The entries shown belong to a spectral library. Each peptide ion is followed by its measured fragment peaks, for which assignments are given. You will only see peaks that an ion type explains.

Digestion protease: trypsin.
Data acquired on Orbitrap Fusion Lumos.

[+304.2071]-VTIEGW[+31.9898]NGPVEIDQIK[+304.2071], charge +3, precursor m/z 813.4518
(169.133 148) = internal PV-CO
(197.128 84) = internal PV
(244.092 81) = internal DQ
(254.148 43) = internal GPV
(326.170 189) = internal PVE
(404.281 304) = b(1)
(451.319 999) = y(1)
(505.328 231) = b(2)
(564.402 386) = y(2)
(600.401 77) = b(3)-H2O
(618.412 335) = b(3)
(675.436 122) = y(3)-NH3
(692.460 207) = y(3)
(747.455 445) = b(4)
(804.477 147) = b(5)
(807.488 519) = y(4)
(920.571 227) = y(5)
(994.548 47) = a(6)
(1022.542 147) = b(6)
(1031.600 42) = y(6)-H2O
(1049.613 131) = y(6)
(1136.588 203) = b(7)
(1175.604 49) = b(8)-H2O
(1193.610 409) = b(8)
Chance of being right: 90%